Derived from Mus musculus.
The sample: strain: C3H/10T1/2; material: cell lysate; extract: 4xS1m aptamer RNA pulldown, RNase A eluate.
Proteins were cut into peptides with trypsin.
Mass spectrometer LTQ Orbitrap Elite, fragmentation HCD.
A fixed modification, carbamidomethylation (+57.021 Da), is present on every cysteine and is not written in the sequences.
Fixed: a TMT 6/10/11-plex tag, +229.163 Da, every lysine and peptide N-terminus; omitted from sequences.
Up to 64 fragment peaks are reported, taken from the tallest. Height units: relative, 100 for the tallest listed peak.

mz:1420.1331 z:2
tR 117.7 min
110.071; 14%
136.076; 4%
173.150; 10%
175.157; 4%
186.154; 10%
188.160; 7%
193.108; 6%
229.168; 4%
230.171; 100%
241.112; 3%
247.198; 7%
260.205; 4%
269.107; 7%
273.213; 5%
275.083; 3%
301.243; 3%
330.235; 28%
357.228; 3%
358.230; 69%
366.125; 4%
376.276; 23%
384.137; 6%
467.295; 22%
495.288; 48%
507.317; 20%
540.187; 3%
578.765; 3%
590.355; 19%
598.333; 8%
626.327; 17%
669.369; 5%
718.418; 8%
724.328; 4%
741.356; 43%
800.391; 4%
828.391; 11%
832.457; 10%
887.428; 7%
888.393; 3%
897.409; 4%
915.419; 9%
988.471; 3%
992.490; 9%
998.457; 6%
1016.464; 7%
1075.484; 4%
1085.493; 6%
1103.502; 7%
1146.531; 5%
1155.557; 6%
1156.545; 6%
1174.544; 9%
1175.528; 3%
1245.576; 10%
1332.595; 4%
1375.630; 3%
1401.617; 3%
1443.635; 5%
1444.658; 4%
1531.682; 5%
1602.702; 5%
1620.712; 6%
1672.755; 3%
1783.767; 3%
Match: QHMDSSTSAASSSNYCNQM(+15.99)MK [secure]
Mods: oxidation on M19; Elemental formula: C107[13C]8H185N31[15N]2O42S4; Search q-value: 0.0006; Protein match: Ribonuclease pancreatic (RNASE1, P61823); Taxon: Bos taurus; Residues whose order the peaks leave open: S12-N14, C16-M19
Peak assignments: 110.071 imm. H | 136.076 imm. Y | 230.171 intact tag | 241.112 int HM-CO | 269.107 int HM | 275.083 int CN | 330.235 a1 | 358.230 b1 | 376.276 y1 | 384.137 int HMD | 467.295 a2 | 495.288 b2 | 507.317 y2 | 590.355 y3-CH4SO | 598.333 a3 | 626.327 b3 | 724.328 b4-NH3 | 741.356 b4 | 800.391 a5 | 828.391 b5 | 832.457 y5-CH4SO | 887.428 a6 | 897.409 b6-H2O | 915.419 b6 | 988.471 a7 | 992.490 y6-CH4SO | 998.457 b7-H2O | 1016.464 b7 | 1085.493 b8-H2O | 1103.502 b8 | 1155.557 y7-CH4SO | 1174.544 b9 | 1245.576 b10 | 1332.595 b11 | 1401.617 b12-H2O | 1602.702 b14-H2O | 1620.712 b14 | 1672.755 y13-CH4SO | 1783.767 b15